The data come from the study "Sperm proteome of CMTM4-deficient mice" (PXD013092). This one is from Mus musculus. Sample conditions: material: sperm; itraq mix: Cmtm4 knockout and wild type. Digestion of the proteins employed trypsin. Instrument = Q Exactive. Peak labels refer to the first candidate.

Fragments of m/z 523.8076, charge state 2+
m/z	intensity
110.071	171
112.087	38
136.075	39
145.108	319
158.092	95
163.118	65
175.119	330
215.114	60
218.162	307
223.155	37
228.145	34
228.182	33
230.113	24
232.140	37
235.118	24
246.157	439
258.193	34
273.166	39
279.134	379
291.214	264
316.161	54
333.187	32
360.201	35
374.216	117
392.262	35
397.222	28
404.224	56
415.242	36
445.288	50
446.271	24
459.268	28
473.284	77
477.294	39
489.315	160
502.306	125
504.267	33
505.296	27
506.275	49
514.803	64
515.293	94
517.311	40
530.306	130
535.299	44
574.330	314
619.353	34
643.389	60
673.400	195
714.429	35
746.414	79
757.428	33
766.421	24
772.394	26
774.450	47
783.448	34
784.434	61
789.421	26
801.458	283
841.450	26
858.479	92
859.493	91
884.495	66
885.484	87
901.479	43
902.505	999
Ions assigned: y1+ +R at 175.119, y2+ +G at 232.140, y3+ +T at 333.187, y4+ +A at 404.224, y5+ +L at 517.311, y6+ +G at 574.330, y7+ +V at 673.400, y8+ +Q at 801.458, b1+ +[iTRAQ4plex]-T at 246.157, b2+ +Q at 374.216, b3+ +V at 473.284, b4+ +G at 530.306, b5+ +L at 643.389, b6+ +A at 714.429, y1-NH3+ at 158.092, y2-NH3+ at 215.114, y3-NH3+ at 316.161, y8-H2O+ at 783.448, y8-NH3+ at 784.434, a1+ at 218.162, a3+ at 445.288, precursor-H2O++ at 514.803, precursor-NH3++ at 515.293, int ATG at 230.113, immonium R-NH3 at 112.087, whole tag at 145.108
Proposed peptide: [iTRAQ4plex]-TQVGLATGR [99%]
Calculated monoisotopic mass: 1045.6002 Da
Mass error: +0.4 ppm
Cleavages seen: 8 of 8
Source protein: DDB1- and CUL4-associated factor 11 (Dcaf11, Q91VU6)
Measured neutral mass: 1045.601 Da